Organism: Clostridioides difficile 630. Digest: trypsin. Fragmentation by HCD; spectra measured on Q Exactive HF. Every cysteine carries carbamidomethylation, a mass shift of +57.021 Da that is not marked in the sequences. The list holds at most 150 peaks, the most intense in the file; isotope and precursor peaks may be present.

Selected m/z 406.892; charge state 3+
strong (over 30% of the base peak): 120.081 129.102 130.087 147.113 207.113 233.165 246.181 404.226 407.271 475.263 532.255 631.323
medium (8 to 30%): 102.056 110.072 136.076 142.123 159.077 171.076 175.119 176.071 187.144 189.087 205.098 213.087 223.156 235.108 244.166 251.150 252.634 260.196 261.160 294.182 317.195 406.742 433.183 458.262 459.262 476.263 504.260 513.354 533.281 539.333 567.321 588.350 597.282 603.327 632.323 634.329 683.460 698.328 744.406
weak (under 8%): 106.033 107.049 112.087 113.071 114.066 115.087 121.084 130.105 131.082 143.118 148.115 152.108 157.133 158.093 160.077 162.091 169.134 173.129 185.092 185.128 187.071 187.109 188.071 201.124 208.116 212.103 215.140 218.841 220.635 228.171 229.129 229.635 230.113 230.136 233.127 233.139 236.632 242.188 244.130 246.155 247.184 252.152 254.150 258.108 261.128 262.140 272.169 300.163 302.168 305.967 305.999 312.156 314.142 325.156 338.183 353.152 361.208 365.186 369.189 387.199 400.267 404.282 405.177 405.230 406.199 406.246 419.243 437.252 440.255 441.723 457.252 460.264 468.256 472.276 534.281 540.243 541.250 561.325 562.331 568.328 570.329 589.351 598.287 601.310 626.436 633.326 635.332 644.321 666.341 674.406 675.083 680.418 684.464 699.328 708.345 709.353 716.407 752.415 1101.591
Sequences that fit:
  M[Oxidation]REVVIASAAR (prob. 0.99)
Matched intensity: 30% | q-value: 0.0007 | Species: Clostridioides difficile | Stretches of unproven order: M1-R2
Peak annotations: imm E = 102.056; imm R-NH3 = 112.087; y1-NH3 = 158.093; y1 = 175.119; int ASA-H2O = 212.103; y2-NH3 = 229.129; int ASA = 230.113; y2 = 246.155; y3-NH3 = 300.163; y3 = 317.195; b3-CH4SO = 369.189; y4-NH3 = 387.199; y4 = 404.226; y4 M+1 = 405.230; b3 = 433.183; y5-H2O = 457.252; y9^2 = 458.262; b4-CH4SO = 468.256; y5 = 475.263; y5 M+1 = 476.263; a4 = 504.260; b4 = 532.255; y6-H2O = 570.329; y6 = 588.350; y6 M+1 = 589.351; a5 = 603.327; b5 = 631.323; b5 M+1 = 632.323; b5 M+2 = 633.326; b6 = 744.406